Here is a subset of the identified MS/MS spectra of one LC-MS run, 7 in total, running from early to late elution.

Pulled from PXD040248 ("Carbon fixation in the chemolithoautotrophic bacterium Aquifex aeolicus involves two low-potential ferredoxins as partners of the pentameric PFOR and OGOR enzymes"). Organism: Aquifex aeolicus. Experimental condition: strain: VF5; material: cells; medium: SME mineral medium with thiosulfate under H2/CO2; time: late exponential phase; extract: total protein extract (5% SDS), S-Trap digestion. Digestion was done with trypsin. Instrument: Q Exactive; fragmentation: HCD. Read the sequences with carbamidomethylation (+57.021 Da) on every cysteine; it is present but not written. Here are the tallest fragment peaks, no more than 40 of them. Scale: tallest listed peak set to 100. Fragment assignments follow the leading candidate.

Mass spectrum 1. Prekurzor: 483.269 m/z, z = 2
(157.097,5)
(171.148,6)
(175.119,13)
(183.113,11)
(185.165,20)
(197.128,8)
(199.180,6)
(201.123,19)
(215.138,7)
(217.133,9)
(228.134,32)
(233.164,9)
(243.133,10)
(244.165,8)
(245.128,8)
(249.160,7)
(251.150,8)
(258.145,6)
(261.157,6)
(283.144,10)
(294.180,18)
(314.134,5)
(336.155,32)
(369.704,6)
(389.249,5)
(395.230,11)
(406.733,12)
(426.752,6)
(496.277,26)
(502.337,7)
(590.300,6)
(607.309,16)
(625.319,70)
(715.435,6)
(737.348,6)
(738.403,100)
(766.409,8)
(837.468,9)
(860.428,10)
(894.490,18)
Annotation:
* 294.180 = y2
* 395.230 = y3
* 496.277 = y4
* 625.319 = y5
* 738.403 = y6
* 369.704 = y6^2+
* 837.468 = y7
* 894.490 = y8
* 228.134 = b3
* 607.309 = y5-18
* 157.097 = internal GV
* 215.138 = internal IE-28
* 243.133 = internal IE
Best candidate: AGVIETTFK
ID confidence: 99%
Modified residues: none | Theoretical neutral mass: 964.5229 Da | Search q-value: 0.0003 | Source protein: Ketol-acid reductoisomerase (NADP(+)) (ilvC, O67289) | Position in protein: 177-185

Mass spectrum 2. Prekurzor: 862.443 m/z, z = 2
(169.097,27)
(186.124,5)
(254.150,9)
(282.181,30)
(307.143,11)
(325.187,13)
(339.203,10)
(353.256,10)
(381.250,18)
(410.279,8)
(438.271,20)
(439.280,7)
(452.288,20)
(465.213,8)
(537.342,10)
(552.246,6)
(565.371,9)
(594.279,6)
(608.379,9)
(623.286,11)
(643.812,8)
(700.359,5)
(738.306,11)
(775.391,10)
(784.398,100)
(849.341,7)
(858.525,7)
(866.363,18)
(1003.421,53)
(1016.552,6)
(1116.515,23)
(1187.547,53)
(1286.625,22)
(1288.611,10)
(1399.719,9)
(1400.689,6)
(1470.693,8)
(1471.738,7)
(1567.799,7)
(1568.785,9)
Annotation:
* 307.143 = y2
* 465.213 = y4
* 552.246 = y5
* 623.286 = y6
* 738.306 = y7
* 866.363 = y8
* 1003.421 = y9
* 1116.515 = y10
* 1187.547 = y11
* 594.279 = y11^2+
* 1286.625 = y12
* 643.812 = y12^2+
* 1399.719 = y13
* 700.359 = y13^2+
* 1567.799 = y15
* 784.398 = y15^2+
* 254.150 = b3
* 325.187 = b4
* 438.271 = b5
* 537.342 = b6
* 608.379 = b7
* 858.525 = b9
* 849.341 = y8-17
* 775.391 = y15-18^2+
* 410.279 = a5
* 169.097 = internal PA
* 282.181 = internal PAL
* 381.250 = internal VPAL
* 452.288 = internal PALVA
* 565.371 = internal PALVAI
Best candidate: GVPALVAIHQDASGTCK
ID confidence: 99%
Modified residues: only the fixed ones | Theoretical neutral mass: 1722.8723 Da | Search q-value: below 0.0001 | Source protein: Ketol-acid reductoisomerase (NADP(+)) (ilvC, O67289) | Position in protein: 146-162

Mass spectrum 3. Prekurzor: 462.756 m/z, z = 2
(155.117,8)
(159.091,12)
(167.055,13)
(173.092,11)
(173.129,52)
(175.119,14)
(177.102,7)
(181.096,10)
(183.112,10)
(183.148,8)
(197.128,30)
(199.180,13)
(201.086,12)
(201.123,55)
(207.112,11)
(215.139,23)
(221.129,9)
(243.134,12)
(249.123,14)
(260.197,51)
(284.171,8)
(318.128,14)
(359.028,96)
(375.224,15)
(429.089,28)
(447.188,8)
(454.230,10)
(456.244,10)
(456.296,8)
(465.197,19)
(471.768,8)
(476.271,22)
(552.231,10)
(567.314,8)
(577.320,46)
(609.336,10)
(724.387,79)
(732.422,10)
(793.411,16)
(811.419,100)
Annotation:
* 260.197 = y2
* 375.224 = y3
* 476.271 = y4
* 577.320 = y5
* 724.387 = y6
* 811.419 = y7
* 201.123 = b2
* 793.411 = y7-18
* 183.112 = b2-18
* 173.129 = a2
* 221.129 = internal FT-28
* 249.123 = internal FT
* 318.128 = internal TTD
* 465.197 = internal FTTD
Best candidate: LSFTTDIK
ID confidence: 99%
Modified residues: none | Theoretical neutral mass: 923.4964 Da | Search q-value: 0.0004 | Source protein: UDP-glucose 6-dehydrogenase (nsd, O66443) | Position in protein: 64-71

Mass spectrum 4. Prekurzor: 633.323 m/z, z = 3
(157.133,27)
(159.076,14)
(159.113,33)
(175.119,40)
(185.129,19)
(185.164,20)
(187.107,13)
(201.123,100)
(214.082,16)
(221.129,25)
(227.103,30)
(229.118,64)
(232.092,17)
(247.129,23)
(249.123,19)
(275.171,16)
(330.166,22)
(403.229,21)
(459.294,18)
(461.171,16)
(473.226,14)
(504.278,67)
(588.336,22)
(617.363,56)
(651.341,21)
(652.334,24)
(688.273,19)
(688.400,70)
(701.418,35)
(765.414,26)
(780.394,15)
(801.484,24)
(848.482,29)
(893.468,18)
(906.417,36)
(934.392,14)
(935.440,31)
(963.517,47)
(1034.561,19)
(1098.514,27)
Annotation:
* 652.334 = y5
* 765.414 = y6
* 893.468 = y7
* 906.417 = b8
Best candidate: KEFGESLDVQLDLYNK
ID confidence: 90%
Modified residues: none | Theoretical neutral mass: 1896.9469 Da | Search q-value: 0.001 | Source protein: Lipopolysaccharide assembly protein A domain-containing protein (aq_1558, O67508) | Position in protein: 110-125
Probably mixed in: ATNIDKEYYLAITLDR/3 at m/z 633.67, with y1 175.119, y3 403.229, y4 504.278, y5 617.363, y6 688.400, y7 801.484, b8 935.440, b9 1098.514

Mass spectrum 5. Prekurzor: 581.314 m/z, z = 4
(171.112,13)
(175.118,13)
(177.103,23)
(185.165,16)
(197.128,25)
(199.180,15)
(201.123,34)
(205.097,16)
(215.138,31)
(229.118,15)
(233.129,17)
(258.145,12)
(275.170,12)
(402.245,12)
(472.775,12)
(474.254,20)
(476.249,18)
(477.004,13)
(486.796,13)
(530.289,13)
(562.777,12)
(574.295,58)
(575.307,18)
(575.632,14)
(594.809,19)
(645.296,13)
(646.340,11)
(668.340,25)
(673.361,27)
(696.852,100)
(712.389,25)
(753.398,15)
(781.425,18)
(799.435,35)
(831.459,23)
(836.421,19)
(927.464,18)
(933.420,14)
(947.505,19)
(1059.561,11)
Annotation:
* 275.170 = y2
* 646.340 = y5
* 831.459 = y7
* 472.775 = y8^2+
* 1059.561 = y9
* 530.289 = y9^2+
* 594.809 = y10^2+
* 668.340 = y11^2+
* 696.852 = y12^2+
* 753.398 = y13^2+
* 258.145 = y2-17
* 712.389 = b6-18
* 799.435 = b7-18
* 215.138 = a2
* 171.112 = internal IG
* 177.103 = internal GF-28
* 201.123 = internal SI
* 205.097 = internal GF
* 229.118 = internal DL
* 476.249 = internal KPYS
Best candidate: EIVKPYSIGFEDLGKEIEQK
ID confidence: 90%
Modified residues: none | Theoretical neutral mass: 2321.2155 Da | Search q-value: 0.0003 | Source protein: DNA-directed RNA polymerase subunit beta' (rpoC, O67763) | Position in protein: 219-238

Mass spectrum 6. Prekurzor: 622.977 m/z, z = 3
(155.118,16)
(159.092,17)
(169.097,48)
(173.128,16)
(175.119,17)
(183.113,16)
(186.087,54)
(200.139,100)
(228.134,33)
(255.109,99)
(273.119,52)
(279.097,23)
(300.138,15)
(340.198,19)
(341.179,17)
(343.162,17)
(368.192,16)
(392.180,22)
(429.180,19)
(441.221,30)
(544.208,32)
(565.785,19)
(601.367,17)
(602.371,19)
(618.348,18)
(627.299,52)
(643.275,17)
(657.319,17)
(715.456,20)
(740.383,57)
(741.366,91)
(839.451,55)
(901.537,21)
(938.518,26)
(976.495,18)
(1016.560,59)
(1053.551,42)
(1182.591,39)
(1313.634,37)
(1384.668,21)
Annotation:
* 175.119 = y1
* 441.221 = y3
* 627.299 = y4
* 740.383 = y5
* 839.451 = y6
* 938.518 = y7
* 1053.551 = y8
* 1182.591 = y9
* 1313.634 = y10
* 657.319 = y10^2+
* 1384.668 = y11
* 741.366 = y12^2+
* 186.087 = b2
* 273.119 = b3
* 255.109 = b3-18
* 368.192 = b4-18
* 169.097 = internal PA
* 300.138 = internal PAM
* 429.180 = internal PAME
* 544.208 = internal PAMED
* 643.275 = internal PAMEDV
* 159.092 = imm(W)
Best candidate: ANSIPAMEDVVLWHER
ID confidence: 99%
Modified residues: none | Theoretical neutral mass: 1865.9094 Da | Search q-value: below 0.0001 | Source protein: Adenylosuccinate lyase (purB, O66856) | Position in protein: 289-304

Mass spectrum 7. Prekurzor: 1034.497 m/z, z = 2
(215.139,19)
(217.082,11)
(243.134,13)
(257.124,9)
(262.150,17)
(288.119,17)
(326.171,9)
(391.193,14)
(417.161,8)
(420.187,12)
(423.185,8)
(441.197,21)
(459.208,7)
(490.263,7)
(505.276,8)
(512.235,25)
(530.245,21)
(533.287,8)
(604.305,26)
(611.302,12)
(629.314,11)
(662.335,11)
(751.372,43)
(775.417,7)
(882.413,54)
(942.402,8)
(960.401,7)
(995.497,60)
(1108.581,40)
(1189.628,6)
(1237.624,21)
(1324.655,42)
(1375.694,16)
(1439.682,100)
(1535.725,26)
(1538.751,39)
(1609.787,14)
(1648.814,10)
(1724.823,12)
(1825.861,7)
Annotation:
* 262.150 = y2
* 391.193 = y3
* 490.263 = y4
* 604.305 = y5
* 751.372 = y6
* 882.413 = y7
* 995.497 = y8
* 1108.581 = y9
* 1237.624 = y10
* 1324.655 = y11
* 1439.682 = y12
* 1538.751 = y13
* 1609.787 = y14
* 1724.823 = y15
* 1825.861 = y16
* 243.134 = b2
* 459.208 = b4
* 530.245 = b5
* 629.314 = b6
* 326.171 = b3-18
* 441.197 = b4-18
* 512.235 = b5-18
* 611.302 = b6-18
* 942.402 = b9-18
* 215.139 = a2
* 217.082 = internal TD
* 288.119 = internal TDA
Best candidate: ELTDAVDSEILMFNVESR
ID confidence: 99%
Modified residues: none | Theoretical neutral mass: 2066.9830 Da | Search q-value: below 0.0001 | Source protein: Diaminopimelate decarboxylase (lysA, O67262) | Position in protein: 115-132
Probably mixed in: GAGAYICGEETALIESLEGK/2 at m/z 1034.50, with b4 257.124, b5 420.187, y6 662.335, y7 775.417, y11 1189.628, y13 1375.694, y14 1535.725, y15 1648.814